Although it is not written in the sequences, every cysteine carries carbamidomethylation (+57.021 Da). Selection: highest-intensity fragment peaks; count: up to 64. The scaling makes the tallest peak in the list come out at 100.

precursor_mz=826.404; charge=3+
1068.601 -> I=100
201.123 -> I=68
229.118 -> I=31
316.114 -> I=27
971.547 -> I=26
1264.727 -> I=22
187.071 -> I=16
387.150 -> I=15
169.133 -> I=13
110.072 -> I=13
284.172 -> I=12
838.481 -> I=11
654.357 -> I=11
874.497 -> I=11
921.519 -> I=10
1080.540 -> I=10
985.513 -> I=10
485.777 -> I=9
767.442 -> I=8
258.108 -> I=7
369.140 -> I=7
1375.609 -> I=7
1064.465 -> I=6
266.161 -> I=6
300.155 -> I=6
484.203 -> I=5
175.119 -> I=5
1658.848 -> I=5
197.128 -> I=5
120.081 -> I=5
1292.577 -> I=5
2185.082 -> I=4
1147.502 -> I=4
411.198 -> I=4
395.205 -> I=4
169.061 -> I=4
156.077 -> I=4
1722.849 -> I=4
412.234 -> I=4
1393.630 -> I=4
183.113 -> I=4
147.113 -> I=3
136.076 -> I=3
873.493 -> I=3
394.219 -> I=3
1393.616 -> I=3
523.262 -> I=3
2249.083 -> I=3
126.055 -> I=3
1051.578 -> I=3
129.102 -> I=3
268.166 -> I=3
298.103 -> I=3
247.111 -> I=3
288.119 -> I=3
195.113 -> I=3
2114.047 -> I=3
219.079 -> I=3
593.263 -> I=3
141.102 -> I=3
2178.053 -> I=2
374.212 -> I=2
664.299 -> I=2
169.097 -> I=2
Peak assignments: 147.113 is y1, 284.172 is y2, 412.234 is y3, 654.357 is y5, 767.442 is y6, 838.481 is y7, 985.513 is y8, 1722.849 is y15, 2178.053 is y20, 2249.083 is y21, 229.118 is b2, 300.155 is b3, 1064.465 is b11, 1292.577 is b13, 1393.630 is b14, 129.102 is y1-18, 266.161 is y2-18, 394.219 is y3-18, 395.205 is y3-17, 523.262 is y4-18, 921.519 is y8-64, 1658.848 is y15-64, 2114.047 is y20-64, 2185.082 is y21-64, 1375.609 is b14-18, 201.123 is a2, 110.072 is imm. H
First choice: DLAGDSPVHGDLDTVM(+15.99)ALIEQHK
Confidence: firm
Calculated mass: 2476.1904 Da | Share of listed intensity explained: 42% | Backbone bonds with an ion: 13 of 22 | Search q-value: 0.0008

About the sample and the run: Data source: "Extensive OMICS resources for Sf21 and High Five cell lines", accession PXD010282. Organisms in this study: Spodoptera frugiperda and Trichoplusia ni. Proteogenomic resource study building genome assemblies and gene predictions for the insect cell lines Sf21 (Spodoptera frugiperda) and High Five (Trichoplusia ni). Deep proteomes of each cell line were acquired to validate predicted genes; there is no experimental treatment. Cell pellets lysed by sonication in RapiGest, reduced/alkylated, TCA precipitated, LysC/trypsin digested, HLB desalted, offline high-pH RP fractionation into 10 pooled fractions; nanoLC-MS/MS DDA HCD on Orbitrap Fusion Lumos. Sample details: strain: Sf21; material: cells; extract: tryptic peptides, high pH reversed-phase prefractionated; method: MaxQuant Andromeda peak list, HCD FTMS. The digesting enzyme was trypsin. Where isotope peaks gave a fragment's charge, it was converted to its singly charged m/z.